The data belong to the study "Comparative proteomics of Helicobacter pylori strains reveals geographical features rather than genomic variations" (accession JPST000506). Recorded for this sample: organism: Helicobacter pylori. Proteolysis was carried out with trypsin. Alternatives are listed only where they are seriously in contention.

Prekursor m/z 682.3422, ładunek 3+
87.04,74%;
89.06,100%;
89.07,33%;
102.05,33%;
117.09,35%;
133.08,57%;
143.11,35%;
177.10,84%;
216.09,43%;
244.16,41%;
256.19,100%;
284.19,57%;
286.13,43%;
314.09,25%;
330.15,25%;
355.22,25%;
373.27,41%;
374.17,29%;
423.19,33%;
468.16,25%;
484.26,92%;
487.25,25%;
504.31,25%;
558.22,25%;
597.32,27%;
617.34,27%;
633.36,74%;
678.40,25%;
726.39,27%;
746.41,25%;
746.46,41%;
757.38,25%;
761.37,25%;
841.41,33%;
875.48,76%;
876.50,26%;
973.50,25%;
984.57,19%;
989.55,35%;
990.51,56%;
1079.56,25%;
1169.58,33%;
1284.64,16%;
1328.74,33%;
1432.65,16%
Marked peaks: 633.36 = y5; 746.46 = y6 +I; 875.48 = y7 +E; 989.55 = y8 +N; 284.19 = b2 +(+57.02)-IL; 726.39 = b6; 841.41 = b7 +D; 244.16 = y4-NH3 2+; 374.17 = int IEM
Assignment: (+57.02)-ILAEIEDSQNEIEMLLK
Confidence: long shot, 30%
Other possibilities: none of these [likely, 70%]